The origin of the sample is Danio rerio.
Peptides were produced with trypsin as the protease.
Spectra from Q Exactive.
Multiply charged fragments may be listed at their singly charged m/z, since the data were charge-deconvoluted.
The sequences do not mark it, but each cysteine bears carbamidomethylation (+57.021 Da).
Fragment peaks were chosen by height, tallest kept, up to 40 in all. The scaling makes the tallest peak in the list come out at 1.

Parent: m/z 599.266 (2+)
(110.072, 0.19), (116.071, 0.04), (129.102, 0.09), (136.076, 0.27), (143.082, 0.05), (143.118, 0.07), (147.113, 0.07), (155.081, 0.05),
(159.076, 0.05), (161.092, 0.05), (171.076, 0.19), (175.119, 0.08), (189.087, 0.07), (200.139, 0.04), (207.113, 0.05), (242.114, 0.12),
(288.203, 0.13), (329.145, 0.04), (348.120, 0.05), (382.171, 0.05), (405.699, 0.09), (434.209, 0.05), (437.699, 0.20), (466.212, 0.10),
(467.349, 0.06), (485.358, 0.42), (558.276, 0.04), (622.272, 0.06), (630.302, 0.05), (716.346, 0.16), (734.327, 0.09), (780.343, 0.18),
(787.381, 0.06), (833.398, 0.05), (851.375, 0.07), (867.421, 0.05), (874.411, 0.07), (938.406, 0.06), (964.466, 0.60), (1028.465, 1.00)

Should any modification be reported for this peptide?
Yes. Present: oxidation on M10.

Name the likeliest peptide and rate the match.
STASAGTGGM[Oxidation]WR
Confidence: 90%

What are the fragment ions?
175.119 (y1 +R) | 622.272 (y5) | 780.343 (y7 +GT) | 851.375 (y8 +A) | 938.406 (y9 +S) | 189.087 (b2 +ST) | 558.276 (y5-CH4SO) | 716.346 (y7-CH4SO) | 382.171 (y7-NH3++) | 787.381 (y8-CH4SO) | 874.411 (y9-CH4SO) | 171.076 (b2-H2O) | 242.114 (b3-H2O) | 329.145 (b4-H2O) | 161.092 (a2)